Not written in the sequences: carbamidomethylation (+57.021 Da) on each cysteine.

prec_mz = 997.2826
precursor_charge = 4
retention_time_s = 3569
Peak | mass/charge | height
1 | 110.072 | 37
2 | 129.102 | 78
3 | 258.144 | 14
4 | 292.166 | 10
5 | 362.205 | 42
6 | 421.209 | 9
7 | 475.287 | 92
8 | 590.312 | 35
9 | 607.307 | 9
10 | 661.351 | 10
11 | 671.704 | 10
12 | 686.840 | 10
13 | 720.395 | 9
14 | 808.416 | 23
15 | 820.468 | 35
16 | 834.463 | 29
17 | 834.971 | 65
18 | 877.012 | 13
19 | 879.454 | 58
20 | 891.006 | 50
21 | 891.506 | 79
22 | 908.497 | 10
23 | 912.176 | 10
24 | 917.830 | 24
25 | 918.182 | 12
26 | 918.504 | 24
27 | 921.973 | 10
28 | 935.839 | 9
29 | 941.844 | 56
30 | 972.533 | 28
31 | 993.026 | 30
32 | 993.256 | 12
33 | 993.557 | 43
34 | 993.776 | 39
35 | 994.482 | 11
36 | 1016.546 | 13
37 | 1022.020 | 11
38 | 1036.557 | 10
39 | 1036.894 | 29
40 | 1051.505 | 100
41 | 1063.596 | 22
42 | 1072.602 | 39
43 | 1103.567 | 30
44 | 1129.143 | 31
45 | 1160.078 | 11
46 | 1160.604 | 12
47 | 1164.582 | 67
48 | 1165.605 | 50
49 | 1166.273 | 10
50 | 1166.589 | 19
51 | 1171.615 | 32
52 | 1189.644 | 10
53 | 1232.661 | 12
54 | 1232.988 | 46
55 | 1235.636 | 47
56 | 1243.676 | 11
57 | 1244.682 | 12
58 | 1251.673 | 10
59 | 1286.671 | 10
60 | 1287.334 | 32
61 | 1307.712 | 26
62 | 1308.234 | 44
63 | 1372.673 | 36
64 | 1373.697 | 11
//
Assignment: KYESVLQLGRALTAHLYSLLQTQHALGDAFADLSQK
Confidence: high
Next best: none in contention
PTMs: none | Monoisotopic mass: 3985.1061 Da | Mass error: -1.2 ppm | Share of listed intensity explained: 64% | Observed mass: 3985.101 Da | Stretches of unproven order: S4-V5, Q7-H15, S18-L19, Q21-T22, S34-K36
Annotated peaks:
110.072 → immonium H
129.102 → y(1)-H2O
258.144 → y(2)-NH3
292.166 → b(2)
362.205 → y(3)
421.209 → b(3)
475.287 → y(4)
590.312 → y(5)
607.307 → b(5)
661.351 → y(6)
686.840 → y(13)++
720.395 → b(6)
808.416 → y(7)
834.463 → b(15)++
879.454 → y(8)
891.006 → b(16)++
891.506 → b(16)++ iso1
917.830 → b(24)+++
921.973 → y(17)++
972.533 → b(17)++
993.026 → parent-NH3++++
994.482 → y(9)
1022.020 → y(19)++
1036.557 → b(28)+++
1036.894 → b(28)+++ iso1
1051.505 → y(10)
1063.596 → b(19)-H2O++
1072.602 → b(19)++
1103.567 → y(20)++
1129.143 → b(20)++
1164.582 → y(11)
1235.636 → y(12)
1243.676 → b(22)++
1286.671 → y(35)+++
1307.712 → b(23)++
1372.673 → y(13)

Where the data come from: Sample species: Homo sapiens. The peptides result from digestion with trypsin. MS/MS fragmentation: HCD.